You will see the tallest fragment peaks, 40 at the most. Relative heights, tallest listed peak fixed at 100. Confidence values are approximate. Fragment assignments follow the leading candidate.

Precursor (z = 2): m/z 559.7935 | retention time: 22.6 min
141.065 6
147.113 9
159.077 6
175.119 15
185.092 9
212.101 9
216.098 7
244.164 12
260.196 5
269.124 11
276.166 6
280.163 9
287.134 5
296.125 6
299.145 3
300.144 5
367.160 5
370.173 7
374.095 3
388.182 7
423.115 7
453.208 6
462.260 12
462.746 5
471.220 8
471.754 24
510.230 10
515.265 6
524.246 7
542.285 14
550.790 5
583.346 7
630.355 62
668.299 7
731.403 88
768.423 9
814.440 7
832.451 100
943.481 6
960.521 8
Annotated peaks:
175.119 y_1 +R
276.166 y_2 +T
280.163 y_5^2 +PSV
630.355 y_6 +A
731.403 y_7 +T
832.451 y_8 +T
159.077 b_2 +AS
287.134 b_3 +Q
388.182 b_4 +T
814.440 y_8-H2O
943.481 y_9-NH3
471.754 y_9-H2O^2
515.265 y_10-H2O^2
141.065 b_2-H2O
269.124 b_3-H2O
370.173 b_4-H2O
471.220 b_5-H2O
550.790 parent-H2O^2
185.092 int(PS)
216.098 int(SQ)
Peptide call: ASQTTAPSVTR [firm]
Chemical formula: C45H79N15O18; Peptide ends: one end was not made by the enzyme; Stretches of unproven order: A1-S2, P7-V9

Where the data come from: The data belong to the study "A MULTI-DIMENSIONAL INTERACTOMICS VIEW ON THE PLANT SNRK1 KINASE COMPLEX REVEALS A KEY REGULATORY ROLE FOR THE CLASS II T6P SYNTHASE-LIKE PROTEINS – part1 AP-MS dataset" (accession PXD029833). The sample originates from Arabidopsis thaliana. The enzyme used for digestion was trypsin.